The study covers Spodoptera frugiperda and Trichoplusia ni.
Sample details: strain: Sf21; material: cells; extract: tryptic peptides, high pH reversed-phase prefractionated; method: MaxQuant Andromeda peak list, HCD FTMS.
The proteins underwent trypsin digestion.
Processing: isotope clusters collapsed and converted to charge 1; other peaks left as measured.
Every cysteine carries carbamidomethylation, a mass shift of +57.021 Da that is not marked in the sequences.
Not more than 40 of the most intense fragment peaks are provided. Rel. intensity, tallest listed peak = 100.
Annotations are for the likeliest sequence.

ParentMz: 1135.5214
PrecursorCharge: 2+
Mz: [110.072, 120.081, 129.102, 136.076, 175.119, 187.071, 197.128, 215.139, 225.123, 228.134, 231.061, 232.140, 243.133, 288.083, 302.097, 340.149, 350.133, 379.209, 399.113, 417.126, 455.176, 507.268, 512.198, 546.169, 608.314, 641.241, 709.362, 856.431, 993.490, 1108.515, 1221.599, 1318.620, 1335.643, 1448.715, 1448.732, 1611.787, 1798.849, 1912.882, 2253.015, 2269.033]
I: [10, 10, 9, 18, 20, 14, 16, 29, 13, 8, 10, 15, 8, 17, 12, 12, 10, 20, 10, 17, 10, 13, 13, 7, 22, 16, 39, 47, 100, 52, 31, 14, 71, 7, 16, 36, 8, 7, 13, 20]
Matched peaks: y1 +R (175.119), y2 +G (232.140), y3 +F (379.209), y4 +Q (507.268), y5 +T (608.314), y6 +T (709.362), y7 +F (856.431), y8 +H (993.490), y9 +D (1108.515), y10 +L (1221.599), y11 +N (1335.643), y12 +L (1448.732), y13 +Y (1611.787), y16 +DGE (1912.882), b2 +EI (243.133), y11-NH3 (1318.620), b2-H2O (225.123), b3-H2O (340.149), b4-H2O (455.176), b5-H2O (512.198), b6-H2O (641.241), a2 (215.139), GE internal (187.071), LN internal (228.134), DD internal (231.061), DDG internal (288.083), DGE internal (302.097), GEY internal (350.133), DDGE internal (417.126), imm. H (110.072), imm. F (120.081), imm. Y (136.076)
Ranking:
1. EIDDGEYLNLDHFTTQFGR (prob. 0.99)
Mods: none | Calculated monoisotopic mass: 2269.0287 Da | Cleavages seen: 15 of 18 | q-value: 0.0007